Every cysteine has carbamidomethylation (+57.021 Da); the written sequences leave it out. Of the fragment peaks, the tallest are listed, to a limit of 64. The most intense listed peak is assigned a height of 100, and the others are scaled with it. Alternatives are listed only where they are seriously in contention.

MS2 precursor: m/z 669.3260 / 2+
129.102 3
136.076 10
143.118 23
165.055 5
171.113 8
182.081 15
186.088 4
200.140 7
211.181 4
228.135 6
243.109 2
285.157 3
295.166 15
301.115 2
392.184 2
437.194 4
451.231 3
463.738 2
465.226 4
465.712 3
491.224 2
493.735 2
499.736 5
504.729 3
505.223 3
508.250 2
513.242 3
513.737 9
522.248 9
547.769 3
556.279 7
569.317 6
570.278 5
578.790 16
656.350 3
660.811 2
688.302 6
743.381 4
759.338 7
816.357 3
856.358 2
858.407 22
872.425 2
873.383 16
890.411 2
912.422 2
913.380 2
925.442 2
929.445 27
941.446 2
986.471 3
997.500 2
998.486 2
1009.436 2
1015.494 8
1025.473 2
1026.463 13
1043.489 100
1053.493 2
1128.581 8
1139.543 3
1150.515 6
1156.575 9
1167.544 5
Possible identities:
1. GINQRSSDANLY | very high, 99%
Mods: none | Elemental formula: C55H88N18O21 | Monoisotopic mass: 1336.6371 Da | Error: +0.2 ppm | Share of listed intensity explained: 78% | Backbone bonds with an ion: 10 of 11 | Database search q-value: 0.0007 | Protein match: Cathelicidin antimicrobial peptide (CAMP, P49913) | Residues: 45-56 | Organism: Homo sapiens | Residues the ladder does not order: G1-I2
Marked peaks: 1043.489: b10, 929.445: b9, 143.118: a2, 858.407: b8, 578.790: b11^2+, 295.166: y2, 182.081: y1, 1026.463: b10-NH3, 136.076: Imm-Y, 1156.575: b11, 522.248: b10^2+, 513.737: b10-NH3^2+, 171.113: b2, 1128.581: a11, 1015.494: a10, 200.140: int IN-CO, 1150.515: y10-NH3, 228.135: int IN, 569.317: b5, 1167.544: y10, 570.278: b11-NH3^2+, 465.226: b9^2+, 743.381: b7, 186.088: int AN, 285.157: b3, 513.242: b10-H2O^2+, 656.350: b6, 1139.543: b11-NH3, 243.109: int NQ, 392.184: y3-NH3, 660.811: p-NH3^2+, 301.115: int DAN, 1053.493: y9, 925.442: y8, 912.422: b9-NH3, 1025.473: b10-H2O

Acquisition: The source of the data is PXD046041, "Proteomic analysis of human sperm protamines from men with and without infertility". The material is from Homo sapiens. Enzymatic digestion was performed using chymotrypsin. Recorded on Orbitrap Fusion Lumos.